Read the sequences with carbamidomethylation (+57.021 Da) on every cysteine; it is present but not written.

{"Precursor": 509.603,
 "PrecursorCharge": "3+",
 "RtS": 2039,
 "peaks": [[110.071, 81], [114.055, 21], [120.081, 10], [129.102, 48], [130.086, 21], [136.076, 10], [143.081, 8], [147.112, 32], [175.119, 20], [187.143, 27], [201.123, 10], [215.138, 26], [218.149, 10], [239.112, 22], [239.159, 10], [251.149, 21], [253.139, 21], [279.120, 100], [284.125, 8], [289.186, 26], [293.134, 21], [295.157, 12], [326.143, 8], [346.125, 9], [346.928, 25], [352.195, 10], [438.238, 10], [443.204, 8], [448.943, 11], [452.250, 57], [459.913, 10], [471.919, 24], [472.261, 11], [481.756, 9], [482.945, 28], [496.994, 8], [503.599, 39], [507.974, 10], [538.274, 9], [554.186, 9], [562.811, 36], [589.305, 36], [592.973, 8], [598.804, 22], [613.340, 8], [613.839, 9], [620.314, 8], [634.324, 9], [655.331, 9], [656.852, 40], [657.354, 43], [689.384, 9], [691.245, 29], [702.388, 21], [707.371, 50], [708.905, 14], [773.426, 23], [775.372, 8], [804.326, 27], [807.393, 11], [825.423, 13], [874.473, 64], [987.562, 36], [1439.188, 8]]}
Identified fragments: 147.112 (y(1)), 218.149 (y(2)), 289.186 (y(3)), 452.250 (y(4)), 589.305 (y(5)), 295.157 (y(5)^2+), 702.388 (y(6)), 773.426 (y(7)), 874.473 (y(8)), 987.562 (y(9)), 562.811 (y(10)^2+), 613.340 (y(11)^2+), 656.852 (y(12)^2+), 438.238 (y(12)^3+), 707.371 (y(13)^2+), 471.919 (y(13)^3+), 114.055 (b(1)), 825.423 (b(8)), 538.274 (b(10)^2+), 655.331 (b(12)^2+), 129.102 (y(1)-H2O), 130.086 (y(1)-NH3), 201.123 (y(2)-NH3), 284.125 (b(3)-H2O), 807.393 (b(8)-H2O), 503.599 (precursor-H2O^3+), 143.081 (int. AA), 187.143 (int. LT-CO), 215.138 (int. LT), 239.112 (int. TH), 251.149 (int. HL), 326.143 (int. STH), 352.195 (int. THL), 443.204 (int. HYAA), 110.071 (imm. H), 136.076 (imm. Y), 613.839 (y(11)^2+ 13C), 657.354 (y(12)^2+ 13C)
Candidates, best first:
1) [+42.0106]-ATSTHLTALHYAAK: confident
Theoretical neutral mass: 1525.7889 Da; Matched intensity: 68%; Species: Homo sapiens; Residues the ladder does not order: none

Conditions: Sample origin: Homo sapiens. Protein digestion was performed with trypsin. The fragments were produced by HCD.